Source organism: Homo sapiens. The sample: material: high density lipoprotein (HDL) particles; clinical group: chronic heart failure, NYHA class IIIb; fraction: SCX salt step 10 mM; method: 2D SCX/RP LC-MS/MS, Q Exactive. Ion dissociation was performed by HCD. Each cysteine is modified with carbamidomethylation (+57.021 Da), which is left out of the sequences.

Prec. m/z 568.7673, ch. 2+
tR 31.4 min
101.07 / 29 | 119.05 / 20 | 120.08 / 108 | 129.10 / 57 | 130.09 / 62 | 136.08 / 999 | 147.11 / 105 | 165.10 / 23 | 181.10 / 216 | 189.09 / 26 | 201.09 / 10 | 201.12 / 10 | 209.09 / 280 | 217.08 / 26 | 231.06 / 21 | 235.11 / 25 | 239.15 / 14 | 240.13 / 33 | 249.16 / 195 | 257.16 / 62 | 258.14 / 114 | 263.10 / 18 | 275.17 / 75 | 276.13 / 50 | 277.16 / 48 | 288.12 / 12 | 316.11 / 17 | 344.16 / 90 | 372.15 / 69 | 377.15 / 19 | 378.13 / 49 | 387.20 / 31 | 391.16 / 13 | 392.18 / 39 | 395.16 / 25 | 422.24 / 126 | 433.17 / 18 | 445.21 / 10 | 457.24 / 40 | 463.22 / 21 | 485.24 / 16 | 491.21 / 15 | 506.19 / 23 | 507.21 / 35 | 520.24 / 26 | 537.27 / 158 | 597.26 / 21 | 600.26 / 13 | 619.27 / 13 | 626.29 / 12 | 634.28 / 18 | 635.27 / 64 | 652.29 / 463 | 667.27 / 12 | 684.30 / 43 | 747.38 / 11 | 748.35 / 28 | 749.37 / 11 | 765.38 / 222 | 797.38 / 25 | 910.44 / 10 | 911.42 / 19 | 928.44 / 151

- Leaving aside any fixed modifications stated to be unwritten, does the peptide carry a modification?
  Yes; cyclisation to pyroglutamate on the N-terminus.

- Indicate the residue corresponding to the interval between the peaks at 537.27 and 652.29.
  For a gap of 115.02, the match is aspartate (D), with residue mass 115.03.

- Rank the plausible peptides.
  [Gln->pyro-Glu]-QPYLDDFQK
Assignment confidence: 99%
Could also be: none

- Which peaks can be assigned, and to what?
  136.08 imm. Y, 652.29 y5, 209.09 b2, 765.38 y6, 181.10 a2, 249.16 int(YL-CO), 537.27 y4, 928.44 y7, 422.24 y3, 258.14 y2-NH3, 120.08 imm. F, 147.11 y1, 344.16 a3, 275.17 y2, 372.15 b3, 635.27 y5-NH3, 130.09 y1-NH3, 257.16 y2-H2O, 129.10 y1-H2O, 276.13 int(FQ), 378.13 int(DDF), 277.16 int(YL), 457.24 a4, 392.18 int(YLD), 507.21 int(YLDD), 101.07 imm. Q, 748.35 y6-NH3, 520.24 y4-NH3, 235.11 int(DF-CO), 506.19 int(DDFQ), 231.06 int(DD), 911.42 y7-NH3, 634.28 y5-H2O, 263.10 int(DF), 485.24 b4, 491.21 int(LDDF), 600.26 b5, 391.16 int(DFQ)

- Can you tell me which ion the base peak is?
  The signal at m/z 136.08 corresponds to imm. Y, namely the immonium ion of tyrosine.

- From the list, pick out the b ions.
  b2, b3, b4 and b5.